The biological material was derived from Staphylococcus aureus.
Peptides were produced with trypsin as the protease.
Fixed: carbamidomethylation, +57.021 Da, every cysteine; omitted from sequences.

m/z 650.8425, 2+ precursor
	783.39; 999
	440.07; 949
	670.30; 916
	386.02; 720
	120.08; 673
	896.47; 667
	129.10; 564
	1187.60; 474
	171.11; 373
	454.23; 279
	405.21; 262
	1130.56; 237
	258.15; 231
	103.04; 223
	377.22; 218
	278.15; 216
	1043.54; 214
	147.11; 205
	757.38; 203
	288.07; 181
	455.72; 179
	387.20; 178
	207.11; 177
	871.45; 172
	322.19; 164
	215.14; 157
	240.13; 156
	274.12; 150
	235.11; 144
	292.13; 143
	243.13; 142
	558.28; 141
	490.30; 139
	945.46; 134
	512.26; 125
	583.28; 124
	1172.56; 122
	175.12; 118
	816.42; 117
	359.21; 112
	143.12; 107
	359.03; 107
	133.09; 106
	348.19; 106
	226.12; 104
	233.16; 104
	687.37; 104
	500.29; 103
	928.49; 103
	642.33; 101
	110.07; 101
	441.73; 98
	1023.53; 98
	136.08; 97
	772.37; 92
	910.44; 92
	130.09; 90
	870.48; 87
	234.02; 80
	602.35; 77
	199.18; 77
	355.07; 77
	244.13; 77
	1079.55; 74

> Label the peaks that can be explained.
147.11 (y1) | 454.23 (y4) | 583.28 (y5) | 670.30 (y6) | 783.39 (y7) | 896.47 (y8) | 1043.54 (y9) | 1187.60 (y11) | 171.11 (b2) | 258.15 (b3) | 405.21 (b4) | 129.10 (y1-H2O) | 130.09 (y1-NH3) | 240.13 (b3-H2O) | 387.20 (b4-H2O) | 500.29 (b5-H2O) | 143.12 (a2) | 377.22 (a4) | 642.33 (precursor-NH3 2+) | 207.11 (int. SF-CO) | 235.11 (int. SF) | 274.12 (int. GSF-H2O) | 292.13 (int. GSF) | 348.19 (int. SFL) | 120.08 (imm F) | 136.08 (imm Y)

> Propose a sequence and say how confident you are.
IGSFLLSESGYK
Chance of being right: 99%

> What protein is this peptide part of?
Conserved virulence factor B (cvfB, Q99U93), residues 172 to 183.